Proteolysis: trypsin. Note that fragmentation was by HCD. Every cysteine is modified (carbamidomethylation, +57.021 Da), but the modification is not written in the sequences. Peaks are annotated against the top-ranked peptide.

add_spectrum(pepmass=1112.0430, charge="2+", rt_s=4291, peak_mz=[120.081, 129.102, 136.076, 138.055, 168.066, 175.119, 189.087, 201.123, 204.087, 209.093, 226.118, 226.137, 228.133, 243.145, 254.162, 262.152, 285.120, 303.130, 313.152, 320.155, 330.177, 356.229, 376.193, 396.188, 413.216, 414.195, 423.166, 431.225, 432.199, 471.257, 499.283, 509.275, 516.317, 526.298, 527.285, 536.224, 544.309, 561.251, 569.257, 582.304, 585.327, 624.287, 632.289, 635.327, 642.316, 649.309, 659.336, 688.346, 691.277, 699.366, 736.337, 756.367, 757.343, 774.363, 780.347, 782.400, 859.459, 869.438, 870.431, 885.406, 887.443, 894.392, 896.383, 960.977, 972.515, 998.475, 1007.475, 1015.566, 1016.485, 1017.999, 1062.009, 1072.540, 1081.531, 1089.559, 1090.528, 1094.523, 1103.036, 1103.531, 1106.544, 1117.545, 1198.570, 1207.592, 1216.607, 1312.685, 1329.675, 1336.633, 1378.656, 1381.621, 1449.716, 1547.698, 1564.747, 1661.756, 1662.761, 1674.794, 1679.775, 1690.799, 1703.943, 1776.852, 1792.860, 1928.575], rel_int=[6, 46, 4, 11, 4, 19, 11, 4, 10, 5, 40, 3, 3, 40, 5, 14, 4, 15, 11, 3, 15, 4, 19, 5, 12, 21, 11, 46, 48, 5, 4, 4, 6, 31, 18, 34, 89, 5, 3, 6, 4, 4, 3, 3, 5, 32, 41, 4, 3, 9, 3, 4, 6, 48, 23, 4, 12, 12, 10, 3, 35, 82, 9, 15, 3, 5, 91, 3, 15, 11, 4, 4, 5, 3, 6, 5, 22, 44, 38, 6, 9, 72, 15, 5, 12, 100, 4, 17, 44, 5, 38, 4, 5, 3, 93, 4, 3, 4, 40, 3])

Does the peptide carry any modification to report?
None.

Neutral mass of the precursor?
2222.071 Da, obtained as 2 × (m/z − 1.00728).

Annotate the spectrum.
175.119: y1
262.152: y2
376.193: y3
536.224: y4
649.309: y5
780.347: y6
894.392: y7
1007.475: y8
1106.544: y9
1207.592: y10
1336.633: y11
1449.716: y12
1564.747: y13
1679.775: y14
1792.860: y15
960.977: y16(2+)
1017.999: y17(2+)
189.087: b2
303.130: b3
431.225: b4
544.309: b5
659.336: b6
774.363: b7
887.443: b8
1016.485: b9
1117.545: b10
1216.607: b11
1661.756: y14-18
285.120: b3-18
413.216: b4-18
414.195: b4-17
526.298: b5-18
527.285: b5-17
757.343: b7-17
869.438: b8-18
998.475: b9-18
516.317: a5
1103.036: p-18(2+)
1103.531: p-17(2+)
201.123: int TV
228.133: int IN
243.145: int NK
330.177: int SNK
356.229: int NKI
471.257: int NKID
1662.761: y14-18 iso1

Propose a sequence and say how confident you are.
- TSNKIDDIETVINMLCNSR - 99%

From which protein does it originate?
Sperm equatorial segment protein 1 (SPESP1, Q6UW49), residues 289 to 307.

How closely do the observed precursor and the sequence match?
theoretical_mz=1112.0408; error=+1.9 ppm.

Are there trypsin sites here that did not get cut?
1: after K4.